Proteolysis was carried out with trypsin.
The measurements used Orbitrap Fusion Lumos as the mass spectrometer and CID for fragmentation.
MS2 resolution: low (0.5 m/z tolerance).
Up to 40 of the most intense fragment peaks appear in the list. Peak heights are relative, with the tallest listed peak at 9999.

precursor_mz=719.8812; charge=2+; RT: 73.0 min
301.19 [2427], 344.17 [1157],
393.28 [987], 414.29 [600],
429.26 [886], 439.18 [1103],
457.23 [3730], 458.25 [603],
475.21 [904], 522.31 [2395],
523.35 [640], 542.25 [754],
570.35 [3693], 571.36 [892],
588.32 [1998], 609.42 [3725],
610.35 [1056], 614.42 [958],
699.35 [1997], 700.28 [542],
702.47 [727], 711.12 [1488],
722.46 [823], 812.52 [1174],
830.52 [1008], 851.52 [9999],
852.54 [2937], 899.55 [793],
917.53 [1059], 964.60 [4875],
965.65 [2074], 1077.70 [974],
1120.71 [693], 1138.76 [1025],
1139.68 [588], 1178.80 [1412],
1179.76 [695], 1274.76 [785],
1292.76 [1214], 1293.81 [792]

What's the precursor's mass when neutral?
Mass (neutral) 1437.748 Da, computed as (m/z − 1.00728) × 2.

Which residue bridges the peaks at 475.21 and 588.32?
Spacing 113.11 -> leucine or isoleucine (L/I), residue mass 113.08.

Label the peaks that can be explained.
393.28 y3 +FVK | 522.31 y4 +E | 609.42 y5 +S | 722.46 y6 +L | 851.52 y7 +E | 964.60 y8 +I | 1077.70 y9 +L | 1178.80 y10 +T | 475.21 b4 | 588.32 b5 +I | 830.52 b7 +EL | 917.53 b8 +S | 344.17 b3-H2O | 457.23 b4-H2O | 570.35 b5-H2O | 699.35 b6-H2O | 812.52 b7-H2O | 899.55 b8-H2O | 1274.76 b11-H2O | 1292.76 b11 or y11-NH3 | 711.12 parent-H2O^2 | 523.35 y4 13C | 571.36 b5-H2O 13C | 610.35 y5 13C | 700.28 b6-H2O 13C | 852.54 y7 13C | 965.65 y8 13C | 1179.76 y10 13C

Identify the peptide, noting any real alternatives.
EMTLIELSEFVK (confident, 99%)

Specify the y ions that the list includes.
y3, y4, y5, y6, y7, y8, y9 and y10.

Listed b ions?
b4, b5, b7 and b8.

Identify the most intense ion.
m/z 851.52 corresponds to y7, i.e. the last 7 residues (ELSEFVK), charge 1+.